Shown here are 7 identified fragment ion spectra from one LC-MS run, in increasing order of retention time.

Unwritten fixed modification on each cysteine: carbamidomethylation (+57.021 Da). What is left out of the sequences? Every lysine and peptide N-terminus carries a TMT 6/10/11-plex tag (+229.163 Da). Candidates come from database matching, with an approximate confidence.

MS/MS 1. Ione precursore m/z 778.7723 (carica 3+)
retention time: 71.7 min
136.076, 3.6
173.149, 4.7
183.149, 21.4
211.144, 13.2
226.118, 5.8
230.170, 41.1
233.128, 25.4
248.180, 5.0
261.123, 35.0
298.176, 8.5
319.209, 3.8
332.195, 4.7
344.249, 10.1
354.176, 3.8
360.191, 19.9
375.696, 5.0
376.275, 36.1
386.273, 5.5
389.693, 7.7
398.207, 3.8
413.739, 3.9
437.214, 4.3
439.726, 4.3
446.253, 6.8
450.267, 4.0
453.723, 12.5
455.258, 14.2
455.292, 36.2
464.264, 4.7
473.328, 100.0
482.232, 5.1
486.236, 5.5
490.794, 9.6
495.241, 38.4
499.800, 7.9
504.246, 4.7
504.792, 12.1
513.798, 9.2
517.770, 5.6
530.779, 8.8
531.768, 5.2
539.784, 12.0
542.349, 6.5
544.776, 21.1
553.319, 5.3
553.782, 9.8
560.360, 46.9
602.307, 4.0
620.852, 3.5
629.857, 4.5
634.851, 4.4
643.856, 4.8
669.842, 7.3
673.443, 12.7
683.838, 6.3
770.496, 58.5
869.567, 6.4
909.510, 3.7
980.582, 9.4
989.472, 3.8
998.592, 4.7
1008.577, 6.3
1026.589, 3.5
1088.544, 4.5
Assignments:
473.328 → y2
770.496 → y5
560.360 → y3
230.170 → whole tag
495.241 → b6-H2O(2+)
455.292 → b2-H3PO4
376.275 → y1
261.123 → int(PY)
233.128 → int(PY-CO)
183.149 → int(PL-CO)
544.776 → b7-H2O(2+)
360.191 → int(VPY)
455.258 → b6-H3PO4(2+)
211.144 → int(PL)
673.443 → y4
453.723 → b5(2+)
504.792 → b7-H3PO4(2+)
553.782 → b7(2+)
298.176 → int(TVP)
389.693 → b4(2+)
542.349 → y3-H2O
869.567 → y6
683.838 → b9(2+)
1008.577 → b7-H3PO4
226.118 → int(PQ)
386.273 → b1
553.319 → b8-H3PO4(2+)
504.246 → b6(2+)
1088.544 → b7-H2O
634.851 → b9-H3PO4(2+)
602.307 → b8(2+)
989.472 → b6-H2O
354.176 → int(PQQ)
909.510 → b6-H3PO4
136.076 → Y immonium
Proposed sequence: RS[+79.9663]PQQTVPYVVPLSPK, probability 0.99
PTMs: phosphorylation on S2 | Theoretical neutral mass: 2333.2914 Da | Precursor mass error: +1.6 ppm | Taxon: Homo sapiens

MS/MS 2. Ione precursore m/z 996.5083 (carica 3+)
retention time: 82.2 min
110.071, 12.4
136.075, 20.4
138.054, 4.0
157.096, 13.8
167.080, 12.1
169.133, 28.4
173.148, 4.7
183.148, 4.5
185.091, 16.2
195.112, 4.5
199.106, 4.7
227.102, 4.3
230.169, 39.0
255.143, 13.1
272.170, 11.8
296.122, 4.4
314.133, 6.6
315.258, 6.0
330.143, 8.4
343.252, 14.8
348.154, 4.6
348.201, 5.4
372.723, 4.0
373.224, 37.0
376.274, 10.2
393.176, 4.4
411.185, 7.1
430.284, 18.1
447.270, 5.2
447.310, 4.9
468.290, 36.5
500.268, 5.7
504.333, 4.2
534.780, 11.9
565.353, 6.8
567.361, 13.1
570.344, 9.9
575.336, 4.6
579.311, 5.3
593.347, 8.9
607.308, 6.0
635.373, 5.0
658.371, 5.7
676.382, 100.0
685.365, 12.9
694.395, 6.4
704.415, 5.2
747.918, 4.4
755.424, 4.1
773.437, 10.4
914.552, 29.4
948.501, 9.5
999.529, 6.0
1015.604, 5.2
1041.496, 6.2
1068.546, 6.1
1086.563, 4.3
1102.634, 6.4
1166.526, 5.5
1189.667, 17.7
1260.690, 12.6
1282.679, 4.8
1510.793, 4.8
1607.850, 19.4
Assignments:
676.382 → b4-H3PO4
230.169 → whole tag
468.290 → y4
914.552 → y8
136.075 → Y immonium
1607.850 → y15
430.284 → b2
1189.667 → y11
185.091 → int(SP)
343.252 → b1
157.096 → int(SP-CO)
255.143 → y2-NH3
567.361 → y5
1260.690 → y12
110.071 → H immonium
167.080 → int(SP-H2O)
272.170 → y2
773.437 → b5-H3PO4
593.347 → b3
330.143 → int(PSY-H2O)
411.185 → int(PPES)
565.353 → a3
314.133 → int(PES)
1102.634 → y10
999.529 → b7-H3PO4
315.258 → a1
607.308 → int(PPESPV)
1166.526 → b8-H2O
348.201 → int(PLH)
1015.604 → y9
704.415 → y6
447.270 → int(PLHV)
1282.679 → b10-H3PO4
1510.793 → y14
199.106 → int(TP)
575.336 → b3-H2O
348.154 → int(PSY)
195.112 → int(PP)
296.122 → int(PES-H2O)
1086.563 → b8-H3PO4
227.102 → int(PE)
Proposed sequence: ISYT[+79.9663]PPESPVPSYASSTPLHVPVPR, probability 0.95; alternatively ISYTPPES[+79.9663]PVPSYASSTPLHVPVPR, probability 0.05
These differ only in where the modification sits.
PTMs: phosphorylation on T4 | Theoretical neutral mass: 2986.5044 Da | Precursor mass error: -0.5 ppm | Taxon: Homo sapiens

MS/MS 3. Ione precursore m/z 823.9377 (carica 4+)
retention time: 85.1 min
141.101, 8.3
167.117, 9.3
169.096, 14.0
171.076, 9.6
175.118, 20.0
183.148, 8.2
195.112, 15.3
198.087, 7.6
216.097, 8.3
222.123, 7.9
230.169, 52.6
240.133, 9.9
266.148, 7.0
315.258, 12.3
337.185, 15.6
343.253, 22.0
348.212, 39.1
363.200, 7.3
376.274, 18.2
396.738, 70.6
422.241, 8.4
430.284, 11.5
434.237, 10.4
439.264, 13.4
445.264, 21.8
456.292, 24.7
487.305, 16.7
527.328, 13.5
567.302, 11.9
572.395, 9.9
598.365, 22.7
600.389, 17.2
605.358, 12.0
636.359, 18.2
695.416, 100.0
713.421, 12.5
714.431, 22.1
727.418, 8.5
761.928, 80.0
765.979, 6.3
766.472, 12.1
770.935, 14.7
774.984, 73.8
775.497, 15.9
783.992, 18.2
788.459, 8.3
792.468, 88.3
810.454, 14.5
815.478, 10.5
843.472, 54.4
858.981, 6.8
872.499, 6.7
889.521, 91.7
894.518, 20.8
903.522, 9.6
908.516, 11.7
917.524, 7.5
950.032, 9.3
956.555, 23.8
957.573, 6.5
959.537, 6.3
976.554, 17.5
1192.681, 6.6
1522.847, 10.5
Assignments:
695.416 → y7
889.521 → y9
792.468 → y8
761.928 → b12-H3PO4(2+)
396.738 → y8(2+)
843.472 → b6
230.169 → whole tag
348.212 → y7(2+)
456.292 → y4
956.555 → b7
598.365 → y6
714.431 → b5
343.253 → b1
445.264 → y9(2+)
175.118 → y1
976.554 → y10
600.389 → b4
487.305 → b3
337.185 → int(PPAA)
195.112 → int(PP)
810.454 → b13-H3PO4(2+)
169.096 → int(PA)
527.328 → y5
439.264 → y4-NH3
315.258 → a1
605.358 → b9(2+)
908.516 → b15-H3PO4(2+)
430.284 → b2
1522.847 → b12-H3PO4
815.478 → a6
434.237 → int(PPPAA)
572.395 → a4
240.133 → int(PAA)
167.117 → int(PP-CO)
727.418 → b11(2+)
141.101 → int(PA-CO)
216.097 → int(NT)
198.087 → int(NT-H2O)
363.200 → int(PPPA)
266.148 → int(PPA)
858.981 → b14-H3PO4(2+)
872.499 → y9-NH3
1192.681 → b9-NH3
Proposed sequence: LSGINEIPRPFS[+79.9663]PPVTSNTSPPPAAPLAR, probability 0.99
PTMs: phosphorylation on S12 | Theoretical neutral mass: 3291.7220 Da | Precursor mass error: -0.1 ppm | Taxon: Homo sapiens

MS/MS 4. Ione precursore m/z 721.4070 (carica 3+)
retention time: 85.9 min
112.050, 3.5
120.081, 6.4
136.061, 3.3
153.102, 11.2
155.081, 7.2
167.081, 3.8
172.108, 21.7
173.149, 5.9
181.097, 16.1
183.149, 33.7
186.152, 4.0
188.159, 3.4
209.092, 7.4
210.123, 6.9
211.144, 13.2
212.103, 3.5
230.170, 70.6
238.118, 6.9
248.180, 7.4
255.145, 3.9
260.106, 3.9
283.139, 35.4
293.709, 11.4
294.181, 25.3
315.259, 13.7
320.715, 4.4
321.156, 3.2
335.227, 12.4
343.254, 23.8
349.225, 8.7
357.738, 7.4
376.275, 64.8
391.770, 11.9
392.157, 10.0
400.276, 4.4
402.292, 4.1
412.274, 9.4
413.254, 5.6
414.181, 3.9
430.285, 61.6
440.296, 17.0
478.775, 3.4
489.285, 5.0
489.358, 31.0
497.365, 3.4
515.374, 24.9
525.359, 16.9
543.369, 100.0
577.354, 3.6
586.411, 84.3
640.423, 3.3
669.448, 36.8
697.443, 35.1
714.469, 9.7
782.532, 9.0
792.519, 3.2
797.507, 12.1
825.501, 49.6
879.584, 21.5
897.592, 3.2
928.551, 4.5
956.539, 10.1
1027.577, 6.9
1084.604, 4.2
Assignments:
543.369 → b3
586.411 → y3
230.170 → whole tag
376.275 → y1
430.285 → b2
825.501 → b6
669.448 → y4-H3PO4
283.139 → int(PGQ)
697.443 → b5
183.149 → int(LP-CO)
489.358 → y2
515.374 → a3
343.254 → b1
879.584 → y6-H3PO4
440.296 → y6-H3PO4(2+)
525.359 → b3-H2O
315.259 → a1
211.144 → int(LP)
335.227 → y4-H3PO4(2+)
797.507 → a6
391.770 → y5-H3PO4(2+)
293.709 → y3(2+)
956.539 → b7
392.157 → int(PIT[+79.9663])
412.274 → b2-H2O
782.532 → y5-H3PO4
155.081 → int(PG)
1027.577 → b8
489.285 → y6(2+)
928.551 → a7
1084.604 → b9
402.292 → a2
414.181 → int(PGQM)
260.106 → int(QM)
640.423 → b4
Proposed sequence: ISLPGQMAGTPIT[+79.9663]PLK, probability 0.99
PTMs: phosphorylation on T13 | Theoretical neutral mass: 2161.1988 Da | Precursor mass error: +0.2 ppm | Taxon: Homo sapiens

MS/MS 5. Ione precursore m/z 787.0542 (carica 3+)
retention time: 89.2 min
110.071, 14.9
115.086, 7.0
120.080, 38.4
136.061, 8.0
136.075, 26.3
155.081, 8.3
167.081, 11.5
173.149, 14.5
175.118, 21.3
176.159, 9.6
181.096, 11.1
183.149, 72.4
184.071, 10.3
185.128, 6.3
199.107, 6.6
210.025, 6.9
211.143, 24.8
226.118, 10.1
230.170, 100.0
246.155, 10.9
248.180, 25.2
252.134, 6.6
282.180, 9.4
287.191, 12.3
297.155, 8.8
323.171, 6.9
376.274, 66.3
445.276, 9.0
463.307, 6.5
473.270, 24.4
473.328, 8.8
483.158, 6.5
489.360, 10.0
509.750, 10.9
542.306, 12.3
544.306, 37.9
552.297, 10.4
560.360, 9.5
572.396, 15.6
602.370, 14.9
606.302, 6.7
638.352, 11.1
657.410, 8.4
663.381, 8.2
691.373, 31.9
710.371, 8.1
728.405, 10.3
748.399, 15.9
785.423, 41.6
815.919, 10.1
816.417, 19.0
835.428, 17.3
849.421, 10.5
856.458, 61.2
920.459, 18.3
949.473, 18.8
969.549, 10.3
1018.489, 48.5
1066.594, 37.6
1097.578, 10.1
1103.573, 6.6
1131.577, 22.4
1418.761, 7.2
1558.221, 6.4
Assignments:
230.170 → whole tag
856.458 → y10-CH4SO
1018.489 → b8-H3PO4
785.423 → y9-CH4SO
120.080 → F immonium
544.306 → b3
1066.594 → y12-CH4SO
691.373 → b4
473.270 → b2
1131.577 → b9-H3PO4
175.118 → y1
949.473 → b7
920.459 → y10
835.428 → b6
748.399 → b5
287.191 → b1
542.306 → y6-CH4SO
246.155 → y2
849.421 → y9
969.549 → y11-CH4SO
728.405 → y8-CH4SO
282.180 → int(PIA)
445.276 → a2
663.381 → a4
606.302 → y6
Proposed sequence: GWAFGSNS[+79.9663]LPIAGSVGM[+15.9949]GVAR, probability 0.99
PTMs: phosphorylation on S8 and oxidation on M17 | Theoretical neutral mass: 2358.1395 Da | Precursor mass error: +0.6 ppm | Taxon: Homo sapiens

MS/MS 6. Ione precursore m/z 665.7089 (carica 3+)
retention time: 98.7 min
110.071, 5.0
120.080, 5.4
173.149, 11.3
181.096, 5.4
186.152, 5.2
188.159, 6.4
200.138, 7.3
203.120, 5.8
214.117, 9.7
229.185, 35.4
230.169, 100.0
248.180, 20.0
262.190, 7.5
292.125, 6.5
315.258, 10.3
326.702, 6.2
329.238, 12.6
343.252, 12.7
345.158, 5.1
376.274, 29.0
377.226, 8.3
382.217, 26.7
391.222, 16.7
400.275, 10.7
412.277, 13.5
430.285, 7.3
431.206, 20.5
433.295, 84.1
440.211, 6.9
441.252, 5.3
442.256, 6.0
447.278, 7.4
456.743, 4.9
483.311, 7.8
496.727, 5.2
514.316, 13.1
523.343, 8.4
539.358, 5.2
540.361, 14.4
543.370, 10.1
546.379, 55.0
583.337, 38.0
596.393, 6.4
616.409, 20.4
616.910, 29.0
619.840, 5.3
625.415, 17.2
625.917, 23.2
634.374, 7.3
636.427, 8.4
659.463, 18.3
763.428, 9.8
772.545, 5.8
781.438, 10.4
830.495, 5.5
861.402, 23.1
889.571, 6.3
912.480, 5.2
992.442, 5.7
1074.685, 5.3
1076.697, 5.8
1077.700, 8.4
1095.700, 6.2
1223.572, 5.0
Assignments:
230.169 → whole tag
433.295 → y2
546.379 → y3
583.337 → b4-H3PO4
376.274 → y1
861.402 → b6-H2O
659.463 → y4
514.316 → b3
329.238 → b1
400.275 → b2
781.438 → b6-H3PO4
772.545 → y5
992.442 → b7-H2O
912.480 → b7-H3PO4
345.158 → int(MVN)
1223.572 → b9
Proposed sequence: VANS[+79.9663]PTMVNLLLGK, probability 0.99
PTMs: phosphorylation on S4 | Theoretical neutral mass: 1994.1041 Da | Precursor mass error: +0.4 ppm | Taxon: Homo sapiens

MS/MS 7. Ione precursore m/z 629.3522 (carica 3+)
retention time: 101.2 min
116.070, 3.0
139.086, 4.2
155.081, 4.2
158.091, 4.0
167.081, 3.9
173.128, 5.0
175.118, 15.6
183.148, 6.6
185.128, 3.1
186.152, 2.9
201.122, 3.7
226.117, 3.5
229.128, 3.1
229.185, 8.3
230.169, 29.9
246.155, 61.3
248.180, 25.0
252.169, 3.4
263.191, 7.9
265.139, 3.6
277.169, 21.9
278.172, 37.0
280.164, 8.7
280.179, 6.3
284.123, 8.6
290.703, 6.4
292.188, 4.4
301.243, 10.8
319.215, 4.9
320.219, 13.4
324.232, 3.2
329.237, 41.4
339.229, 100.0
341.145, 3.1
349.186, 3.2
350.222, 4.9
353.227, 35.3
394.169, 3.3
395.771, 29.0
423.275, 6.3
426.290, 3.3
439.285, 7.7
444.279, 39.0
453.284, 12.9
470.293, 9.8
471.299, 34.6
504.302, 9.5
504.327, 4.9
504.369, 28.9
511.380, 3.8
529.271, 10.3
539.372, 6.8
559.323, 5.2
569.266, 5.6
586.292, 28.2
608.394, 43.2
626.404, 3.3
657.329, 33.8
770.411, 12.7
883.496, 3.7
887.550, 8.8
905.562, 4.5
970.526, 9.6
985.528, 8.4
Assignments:
246.155 → y2
608.394 → b4-H3PO4
329.237 → b1
657.329 → y7
230.169 → whole tag
586.292 → y6
175.118 → y1
770.411 → y8
301.243 → a1
529.271 → y5
970.526 → y10
284.123 → int(PAD)
985.528 → b7-H2O
539.372 → b3
569.266 → y6-NH3
905.562 → b7-H3PO4
158.091 → y1-NH3
511.380 → a3
883.496 → y9
265.139 → y5(2+)
226.117 → int(AGP)
426.290 → b2
229.128 → y2-NH3
341.145 → int(GPAD)
Proposed sequence: VPLS[+79.9663]PLSLLAGPADAR, probability 0.99
PTMs: phosphorylation on S4 | Theoretical neutral mass: 1885.0277 Da | Precursor mass error: +3.7 ppm | Taxon: Homo sapiens

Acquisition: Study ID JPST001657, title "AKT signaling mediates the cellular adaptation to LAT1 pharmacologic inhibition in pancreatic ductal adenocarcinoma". Origin (species): Homo sapiens. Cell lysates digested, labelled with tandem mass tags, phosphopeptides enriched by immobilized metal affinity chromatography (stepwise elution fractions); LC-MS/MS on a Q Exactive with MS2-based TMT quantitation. Protease used: trypsin. Analysis was carried out on Q Exactive.